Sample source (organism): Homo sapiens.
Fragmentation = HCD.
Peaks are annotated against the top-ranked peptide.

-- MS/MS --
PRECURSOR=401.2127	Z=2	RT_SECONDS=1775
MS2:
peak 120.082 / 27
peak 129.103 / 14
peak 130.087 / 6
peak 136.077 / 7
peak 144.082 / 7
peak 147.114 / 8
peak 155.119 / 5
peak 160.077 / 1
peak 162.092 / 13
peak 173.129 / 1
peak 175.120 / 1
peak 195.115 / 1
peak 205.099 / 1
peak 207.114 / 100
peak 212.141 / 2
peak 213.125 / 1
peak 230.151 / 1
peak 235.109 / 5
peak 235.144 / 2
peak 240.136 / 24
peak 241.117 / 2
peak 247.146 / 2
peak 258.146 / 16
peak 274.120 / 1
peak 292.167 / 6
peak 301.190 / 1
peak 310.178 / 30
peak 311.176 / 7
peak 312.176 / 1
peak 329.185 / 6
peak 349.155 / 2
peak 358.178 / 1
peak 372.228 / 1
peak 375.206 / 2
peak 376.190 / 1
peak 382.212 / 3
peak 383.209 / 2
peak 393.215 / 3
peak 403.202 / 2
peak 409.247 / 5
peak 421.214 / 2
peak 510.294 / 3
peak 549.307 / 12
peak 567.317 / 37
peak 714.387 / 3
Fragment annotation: 147.114 = y1, 310.178 = y2, 409.247 = y3, 510.294 = y4, 567.317 = y5, 714.387 = y6, 235.109 = b2, 129.103 = y1-H2O, 130.087 = y1-NH3, 292.167 = y2-H2O, 549.307 = y5-H2O, 274.120 = b3-H2O, 207.114 = a2, 205.099 = int(FG), 240.136 = int(GTV-H2O), 258.146 = int(GTV), 421.214 = int(GTVY), 120.082 = Imm-F, 136.077 = Imm-Y
Ranked matches:
1) SFGTVYK: near certain, 99%
Calculated monoisotopic mass: 800.4069 Da
Precursor mass error: +5.0 ppm
Precursor neutral mass: 800.411 Da